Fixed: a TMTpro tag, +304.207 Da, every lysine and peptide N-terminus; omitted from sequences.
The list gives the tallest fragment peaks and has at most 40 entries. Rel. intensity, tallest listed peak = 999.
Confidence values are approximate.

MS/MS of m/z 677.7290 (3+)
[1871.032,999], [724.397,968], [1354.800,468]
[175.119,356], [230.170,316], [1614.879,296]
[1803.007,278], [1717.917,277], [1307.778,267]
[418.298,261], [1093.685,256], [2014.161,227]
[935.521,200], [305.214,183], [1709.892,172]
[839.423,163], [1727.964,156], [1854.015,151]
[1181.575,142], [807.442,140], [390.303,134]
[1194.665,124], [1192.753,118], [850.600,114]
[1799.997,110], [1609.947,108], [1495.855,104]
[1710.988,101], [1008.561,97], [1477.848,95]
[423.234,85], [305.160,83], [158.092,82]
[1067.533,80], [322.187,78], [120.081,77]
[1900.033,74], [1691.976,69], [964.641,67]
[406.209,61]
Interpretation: IKNEVDSTLTFR, probability 99%
Modifications: only the fixed ones
Molecular formula: C78[13C]14H153N19[15N]4O27
Precursor error: -0.3 ppm
Share of listed intensity explained: 49%
Bonds covered: 10 of 11
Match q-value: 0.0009
Protein: Succinate dehydrogenase [ubiquinone] iron-sulfur subunit, mitochondrial (Sdhb, Q9CQA3)
Protein positions: 81-92
Protein's organism: Mus musculus
Precursor neutral mass: 2030.165 Da
Stretches of unproven order: S7-T8
Fragment annotation: y6 (724.397), y1 (175.119), b6 (1307.778), b1 (418.298), b4 (1093.685), tag ion (305.214), y7 (839.423), y10 (1181.575), y11²⁺ (807.442), a1 (390.303), b5 (1192.753), b2 (850.600), b8 (1495.855), b8-H2O (1477.848), y3 (423.234), y2-NH3 (305.160), y1-NH3 (158.092), y9 (1067.533), y2 (322.187), immonium F (120.081), b10-H2O (1691.976), b3 (964.641), y3-NH3 (406.209)

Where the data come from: Species of origin: Mus musculus. Sample conditions: strain: C57BL/6J; genotype: wild type; mixed in run: ages 6, 15, 24 and 30 months. Digested with trypsin. Measured on Orbitrap Fusion Lumos.